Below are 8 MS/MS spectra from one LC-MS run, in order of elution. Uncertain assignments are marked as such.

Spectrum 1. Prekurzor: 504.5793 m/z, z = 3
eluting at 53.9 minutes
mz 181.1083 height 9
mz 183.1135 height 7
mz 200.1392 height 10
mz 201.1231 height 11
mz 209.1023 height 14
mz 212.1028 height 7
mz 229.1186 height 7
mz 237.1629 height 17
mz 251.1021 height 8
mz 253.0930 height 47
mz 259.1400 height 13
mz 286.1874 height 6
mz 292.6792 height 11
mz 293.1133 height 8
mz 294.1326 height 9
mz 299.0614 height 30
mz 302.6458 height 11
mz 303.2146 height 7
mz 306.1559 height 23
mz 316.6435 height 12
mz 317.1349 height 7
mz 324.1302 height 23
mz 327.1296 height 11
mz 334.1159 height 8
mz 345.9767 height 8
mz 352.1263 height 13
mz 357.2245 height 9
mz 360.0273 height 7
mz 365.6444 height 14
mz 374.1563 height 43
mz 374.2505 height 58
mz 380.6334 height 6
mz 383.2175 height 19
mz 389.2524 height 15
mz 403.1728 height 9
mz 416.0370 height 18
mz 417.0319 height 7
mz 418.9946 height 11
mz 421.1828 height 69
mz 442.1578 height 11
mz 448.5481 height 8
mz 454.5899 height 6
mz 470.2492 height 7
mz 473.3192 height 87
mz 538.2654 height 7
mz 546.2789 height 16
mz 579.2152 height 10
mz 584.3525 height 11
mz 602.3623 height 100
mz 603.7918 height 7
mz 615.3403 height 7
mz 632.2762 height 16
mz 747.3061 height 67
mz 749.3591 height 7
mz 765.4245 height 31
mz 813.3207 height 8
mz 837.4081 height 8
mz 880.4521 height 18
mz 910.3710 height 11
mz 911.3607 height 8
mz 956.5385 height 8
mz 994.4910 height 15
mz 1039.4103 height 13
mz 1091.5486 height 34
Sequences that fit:
  IDFSQTSLAGADMR [uncertain]
Assignments:
mz,ion
421.1828,y3
1091.5486,b11
306.1559,y2
201.1231,a2
403.1728,y3-H2O
229.1186,b2

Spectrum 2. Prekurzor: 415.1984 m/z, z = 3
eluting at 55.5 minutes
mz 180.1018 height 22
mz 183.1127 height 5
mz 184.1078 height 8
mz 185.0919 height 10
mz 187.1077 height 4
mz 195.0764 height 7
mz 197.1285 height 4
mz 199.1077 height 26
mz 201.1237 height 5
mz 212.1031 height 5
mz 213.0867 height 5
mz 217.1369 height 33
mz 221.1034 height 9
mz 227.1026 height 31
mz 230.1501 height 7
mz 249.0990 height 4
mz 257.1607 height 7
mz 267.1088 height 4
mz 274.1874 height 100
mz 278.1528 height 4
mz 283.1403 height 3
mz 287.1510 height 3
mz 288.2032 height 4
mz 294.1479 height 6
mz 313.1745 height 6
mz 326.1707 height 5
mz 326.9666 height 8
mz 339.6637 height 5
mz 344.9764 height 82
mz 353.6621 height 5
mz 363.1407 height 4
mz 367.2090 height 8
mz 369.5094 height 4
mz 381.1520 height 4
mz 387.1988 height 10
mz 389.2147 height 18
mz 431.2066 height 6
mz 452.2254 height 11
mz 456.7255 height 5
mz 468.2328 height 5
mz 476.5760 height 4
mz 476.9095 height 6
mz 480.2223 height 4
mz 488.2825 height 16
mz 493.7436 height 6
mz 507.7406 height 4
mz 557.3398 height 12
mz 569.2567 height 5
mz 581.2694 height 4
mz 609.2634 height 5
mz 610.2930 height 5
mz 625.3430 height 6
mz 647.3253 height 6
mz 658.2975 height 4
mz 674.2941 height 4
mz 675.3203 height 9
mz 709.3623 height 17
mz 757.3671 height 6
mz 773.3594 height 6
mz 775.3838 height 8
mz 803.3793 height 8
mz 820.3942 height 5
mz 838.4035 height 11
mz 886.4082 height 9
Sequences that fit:
  LMPEVNEHM(ox)K [uncertain]
  LM(ox)PEVNEHMK [uncertain]
From protein: arsenite-transporting ATPase (CT1939, Q8KB52)
Assignments, taking the likeliest candidate:
mz,ion
217.1369,a2
709.3623,y6-CH4SO
838.4035,y7-CH4SO
367.2090,y3-CH4SO
230.1501,y2-CH4SO
294.1479,y2
431.2066,y3
773.3594,y6
610.2930,y5-CH4SO
674.2941,y5

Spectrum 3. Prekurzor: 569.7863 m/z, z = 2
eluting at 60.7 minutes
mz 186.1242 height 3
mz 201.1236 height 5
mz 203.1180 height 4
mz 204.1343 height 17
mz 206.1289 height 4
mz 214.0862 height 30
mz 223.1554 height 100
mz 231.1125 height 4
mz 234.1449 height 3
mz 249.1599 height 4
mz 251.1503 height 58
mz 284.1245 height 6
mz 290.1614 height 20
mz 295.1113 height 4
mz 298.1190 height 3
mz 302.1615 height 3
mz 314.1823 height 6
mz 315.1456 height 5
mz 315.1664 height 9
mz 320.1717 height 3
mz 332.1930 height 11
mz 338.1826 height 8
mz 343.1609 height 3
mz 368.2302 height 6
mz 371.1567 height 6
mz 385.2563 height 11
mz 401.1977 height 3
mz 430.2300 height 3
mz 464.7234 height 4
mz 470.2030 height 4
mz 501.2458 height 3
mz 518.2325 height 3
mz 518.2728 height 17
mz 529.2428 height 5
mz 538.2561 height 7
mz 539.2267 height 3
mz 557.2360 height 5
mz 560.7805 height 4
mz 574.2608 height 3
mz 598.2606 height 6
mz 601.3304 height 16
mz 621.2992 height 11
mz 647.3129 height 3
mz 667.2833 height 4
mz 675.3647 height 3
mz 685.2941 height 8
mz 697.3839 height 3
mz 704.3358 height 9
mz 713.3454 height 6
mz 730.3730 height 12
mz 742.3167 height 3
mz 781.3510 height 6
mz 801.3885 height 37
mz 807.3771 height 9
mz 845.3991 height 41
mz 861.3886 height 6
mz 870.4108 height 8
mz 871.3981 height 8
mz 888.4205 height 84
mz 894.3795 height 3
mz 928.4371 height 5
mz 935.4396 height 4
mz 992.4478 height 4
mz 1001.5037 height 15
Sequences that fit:
  HISPGEWQGK [secure]
Theoretical neutral mass: 1137.5567 Da; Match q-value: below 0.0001; From protein: GTPase Der (der, Q8KBK3)
Assignments:
mz,ion
223.1554,a2
888.4205,y8
251.1503,b2
801.3885,y7
518.2728,y4
204.1343,y2
1001.5037,y9
621.2992,b6
332.1930,y3
704.3358,y6
315.1664,y3-NH3
807.3771,b7
338.1826,b3
870.4108,y8-H2O
871.3981,y8-NH3
371.1567,internal SPGE
284.1245,internal PGE
598.2606,internal PGEWQ
314.1823,y3-H2O
201.1236,internal IS
315.1456,internal WQ
470.2030,internal PGEW
935.4396,b8
560.7805,p-H2O^2
401.1977,y7^2
186.1242,y2-H2O
320.1717,b3-H2O
501.2458,y4-NH3
647.3129,y5
Looks chimeric with: FM(ox)DESEPLR, charge 2, m/z 570.26; its peaks: b2 295.1113, y3 385.2563, y5 601.3304, y6 730.3730, y7 845.3991

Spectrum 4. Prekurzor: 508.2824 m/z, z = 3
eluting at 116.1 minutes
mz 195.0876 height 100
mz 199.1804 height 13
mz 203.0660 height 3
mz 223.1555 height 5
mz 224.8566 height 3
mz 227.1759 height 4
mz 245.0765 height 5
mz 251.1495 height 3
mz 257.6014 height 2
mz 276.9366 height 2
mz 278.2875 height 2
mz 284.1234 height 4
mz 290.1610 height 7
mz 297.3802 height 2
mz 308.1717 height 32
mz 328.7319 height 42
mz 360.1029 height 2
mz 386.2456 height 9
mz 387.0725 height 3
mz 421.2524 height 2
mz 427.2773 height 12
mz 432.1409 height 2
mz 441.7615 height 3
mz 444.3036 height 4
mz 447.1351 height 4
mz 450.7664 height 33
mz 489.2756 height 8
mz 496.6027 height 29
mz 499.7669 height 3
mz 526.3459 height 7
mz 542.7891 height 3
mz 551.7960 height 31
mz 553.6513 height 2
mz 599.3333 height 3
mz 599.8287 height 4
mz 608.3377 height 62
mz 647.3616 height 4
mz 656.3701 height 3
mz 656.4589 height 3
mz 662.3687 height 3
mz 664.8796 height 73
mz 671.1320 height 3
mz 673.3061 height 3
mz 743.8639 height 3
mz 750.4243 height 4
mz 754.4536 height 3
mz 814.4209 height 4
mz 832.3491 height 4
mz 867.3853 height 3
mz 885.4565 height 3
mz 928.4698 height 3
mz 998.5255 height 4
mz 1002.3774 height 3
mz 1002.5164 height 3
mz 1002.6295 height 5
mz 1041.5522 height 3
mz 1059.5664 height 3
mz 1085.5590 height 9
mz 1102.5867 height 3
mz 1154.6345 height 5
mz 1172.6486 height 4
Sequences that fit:
  GHLLSDEDLVLRR [secure]
Theoretical neutral mass: 1521.8263 Da; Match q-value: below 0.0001; From protein: Coproporphyrinogen-III oxidase (hemN, Q8KFF5)
Assignments:
mz,ion
195.0876,b2
664.8796,y11^2
608.3377,y10^2
328.7319,y5^2
450.7664,y7^2
308.1717,b3
551.7960,y9^2
199.1804,internal LL-CO
427.2773,y3-NH3
1085.5590,y9-NH3
386.2456,y6^2
489.2756,y12^3
526.3459,y4-NH3
290.1610,b3-H2O
223.1555,internal HL-CO
245.0765,internal DE
447.1351,internal SDED
444.3036,y3
599.8287,y10-NH3^2
227.1759,internal LL
998.5255,y8-NH3
656.4589,y5
499.7669,y8-NH3^2
754.4536,y6-NH3
441.7615,y7-H2O^2
599.3333,y10-H2O^2
542.7891,y9-H2O^2
251.1495,internal HL
867.3853,b8
1102.5867,y9
656.3701,y11-NH3^2
203.0660,internal SD
421.2524,b4
360.1029,internal DED

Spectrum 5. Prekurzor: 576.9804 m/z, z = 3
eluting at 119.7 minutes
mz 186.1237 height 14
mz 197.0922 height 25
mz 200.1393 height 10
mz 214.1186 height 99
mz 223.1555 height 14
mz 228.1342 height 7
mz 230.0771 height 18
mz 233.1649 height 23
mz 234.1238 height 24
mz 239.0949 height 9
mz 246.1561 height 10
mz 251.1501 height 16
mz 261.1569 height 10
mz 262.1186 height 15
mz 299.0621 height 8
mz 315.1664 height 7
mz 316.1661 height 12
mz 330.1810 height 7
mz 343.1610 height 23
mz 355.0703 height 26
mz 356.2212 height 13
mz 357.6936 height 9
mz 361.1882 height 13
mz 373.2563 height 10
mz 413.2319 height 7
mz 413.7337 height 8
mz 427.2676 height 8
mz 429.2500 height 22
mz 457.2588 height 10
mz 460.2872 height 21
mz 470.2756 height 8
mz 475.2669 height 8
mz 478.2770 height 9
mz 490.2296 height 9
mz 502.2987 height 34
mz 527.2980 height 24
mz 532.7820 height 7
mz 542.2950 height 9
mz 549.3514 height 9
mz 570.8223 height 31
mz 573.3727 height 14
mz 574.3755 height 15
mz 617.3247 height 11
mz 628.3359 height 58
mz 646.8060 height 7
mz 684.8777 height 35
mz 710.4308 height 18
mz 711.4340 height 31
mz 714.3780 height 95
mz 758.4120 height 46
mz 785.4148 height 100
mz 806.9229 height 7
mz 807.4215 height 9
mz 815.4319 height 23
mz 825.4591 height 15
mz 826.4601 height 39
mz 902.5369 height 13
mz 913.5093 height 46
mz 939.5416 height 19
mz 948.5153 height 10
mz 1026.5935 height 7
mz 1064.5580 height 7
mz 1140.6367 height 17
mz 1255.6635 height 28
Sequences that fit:
  VNFIDGGLKAPDEVVR [secure]
Theoretical neutral mass: 1727.9206 Da; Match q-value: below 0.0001; From protein: Glycosyl transferase (CT0919, Q8KDX5)
Assignments:
mz,ion
785.4148,y7
214.1186,b2
714.3780,y6
628.3359,y12^2
758.4120,y14^2
913.5093,y8
684.8777,y13^2
502.2987,y4
570.8223,y11^2
1255.6635,y12
197.0922,b2-NH3
234.1238,internal NF-CO
815.4319,y15^2
343.1610,internal IDGG
230.0771,internal DGG
1140.6367,y11
262.1186,internal NF
186.1237,a2
361.1882,b3
617.3247,y5
373.2563,y3
457.2588,y8^2
200.1393,internal KA
357.6936,y6^2
807.4215,y15-NH3^2 13C
490.2296,internal NFID
1026.5935,y9
806.9229,y15-NH3^2
228.1342,internal GGL

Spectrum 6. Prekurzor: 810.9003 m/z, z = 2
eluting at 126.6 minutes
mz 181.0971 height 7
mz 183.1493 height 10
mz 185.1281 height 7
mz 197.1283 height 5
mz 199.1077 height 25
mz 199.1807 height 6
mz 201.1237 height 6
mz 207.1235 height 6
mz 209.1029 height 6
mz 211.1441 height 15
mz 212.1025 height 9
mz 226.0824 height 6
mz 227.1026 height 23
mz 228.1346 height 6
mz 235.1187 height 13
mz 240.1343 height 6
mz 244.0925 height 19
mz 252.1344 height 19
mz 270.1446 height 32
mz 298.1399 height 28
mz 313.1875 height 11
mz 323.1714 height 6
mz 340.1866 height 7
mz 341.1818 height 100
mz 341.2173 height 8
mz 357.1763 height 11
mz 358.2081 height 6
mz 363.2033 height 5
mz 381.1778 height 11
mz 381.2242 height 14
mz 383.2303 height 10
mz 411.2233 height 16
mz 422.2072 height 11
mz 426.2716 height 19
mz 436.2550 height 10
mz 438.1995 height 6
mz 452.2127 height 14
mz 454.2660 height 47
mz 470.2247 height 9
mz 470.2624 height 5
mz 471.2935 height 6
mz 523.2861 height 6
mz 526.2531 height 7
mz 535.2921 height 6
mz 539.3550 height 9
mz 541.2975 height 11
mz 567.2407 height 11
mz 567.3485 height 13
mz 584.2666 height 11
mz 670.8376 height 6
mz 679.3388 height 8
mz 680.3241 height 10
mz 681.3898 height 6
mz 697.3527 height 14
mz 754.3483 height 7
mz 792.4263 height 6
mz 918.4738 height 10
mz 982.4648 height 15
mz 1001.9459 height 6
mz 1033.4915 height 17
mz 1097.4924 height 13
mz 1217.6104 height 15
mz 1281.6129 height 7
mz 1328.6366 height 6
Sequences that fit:
  LPEALDGFNELM(ox)QK [probable]
Theoretical neutral mass: 1619.7865 Da; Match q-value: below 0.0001; From protein: Peptidase, M16 family (CT1548, Q8KC77)
Assignments:
mz,ion
1033.4915,y9-CH4SO
411.2233,b4
1217.6104,y11-CH4SO
982.4648,y8
211.1441,b2
1097.4924,y9
422.2072,y3
183.1493,a2
918.4738,y8-CH4SO
383.2303,a4
340.1866,b3
1281.6129,y11
471.2935,y4-CH4SO
358.2081,y3-CH4SO
535.2921,y4

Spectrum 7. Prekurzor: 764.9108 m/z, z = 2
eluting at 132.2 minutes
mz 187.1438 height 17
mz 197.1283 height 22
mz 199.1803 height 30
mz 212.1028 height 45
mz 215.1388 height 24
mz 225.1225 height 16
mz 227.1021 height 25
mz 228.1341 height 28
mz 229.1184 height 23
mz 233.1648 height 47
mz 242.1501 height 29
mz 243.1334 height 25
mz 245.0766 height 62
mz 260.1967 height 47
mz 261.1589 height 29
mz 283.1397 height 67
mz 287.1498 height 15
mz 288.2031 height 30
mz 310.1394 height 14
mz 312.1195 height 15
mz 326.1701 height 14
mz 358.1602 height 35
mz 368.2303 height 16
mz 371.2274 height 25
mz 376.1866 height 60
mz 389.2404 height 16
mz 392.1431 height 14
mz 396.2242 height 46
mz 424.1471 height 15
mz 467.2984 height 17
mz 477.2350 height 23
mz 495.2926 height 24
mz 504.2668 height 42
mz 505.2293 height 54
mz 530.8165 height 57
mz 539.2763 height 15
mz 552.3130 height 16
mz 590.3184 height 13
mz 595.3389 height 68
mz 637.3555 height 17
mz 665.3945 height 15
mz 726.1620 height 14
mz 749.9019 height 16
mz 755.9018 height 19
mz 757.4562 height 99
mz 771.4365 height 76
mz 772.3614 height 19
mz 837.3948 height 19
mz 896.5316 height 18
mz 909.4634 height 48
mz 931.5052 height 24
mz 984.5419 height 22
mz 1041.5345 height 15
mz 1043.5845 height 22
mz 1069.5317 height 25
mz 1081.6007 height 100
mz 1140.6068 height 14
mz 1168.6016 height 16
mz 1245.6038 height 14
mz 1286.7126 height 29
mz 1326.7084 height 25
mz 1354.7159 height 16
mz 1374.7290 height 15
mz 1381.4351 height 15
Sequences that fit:
  (pyro)-QIDEFRPSLVSVR [secure]
Theoretical neutral mass: 1527.8045 Da; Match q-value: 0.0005; From protein: 1-deoxy-D-xylulose 5-phosphate reductoisomerase (dxr, Q8KG43)
Assignments:
mz,ion
757.4562,y7
595.3389,y10^2
530.8165,y9^2
505.2293,internal IDEF
358.1602,internal IDE
1069.5317,b9
197.1283,a2
755.9018,p-H2O^2
772.3614,b6
896.5316,y8-NH3
225.1225,b2
1168.6016,b10
1041.5345,a9
1140.6068,a10
392.1431,internal DEF

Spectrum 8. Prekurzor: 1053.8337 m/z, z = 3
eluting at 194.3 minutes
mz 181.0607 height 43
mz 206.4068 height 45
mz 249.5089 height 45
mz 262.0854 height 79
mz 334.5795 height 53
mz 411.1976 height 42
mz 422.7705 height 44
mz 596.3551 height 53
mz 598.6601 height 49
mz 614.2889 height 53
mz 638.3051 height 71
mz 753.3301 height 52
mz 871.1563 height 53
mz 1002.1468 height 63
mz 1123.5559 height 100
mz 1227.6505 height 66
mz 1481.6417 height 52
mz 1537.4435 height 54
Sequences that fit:
  NM(ox)FDEVAPTYDFLNHLLSLGIDNYWR [uncertain]
Assignments:
mz,ion
1123.5559,y9
262.0854,b2
638.3051,y4
753.3301,y5

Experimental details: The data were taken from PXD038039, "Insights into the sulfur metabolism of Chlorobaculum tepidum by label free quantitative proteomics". The sample comes from Chlorobaculum tepidum TLS. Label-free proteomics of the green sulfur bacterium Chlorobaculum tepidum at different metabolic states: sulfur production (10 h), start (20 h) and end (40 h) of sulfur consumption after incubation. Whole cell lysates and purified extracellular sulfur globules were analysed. Conditions of this sample: material: whole cell lysate; time: 20 hours post incubation. Protein digestion was performed with trypsin. MS2 fragmentation method: HCD.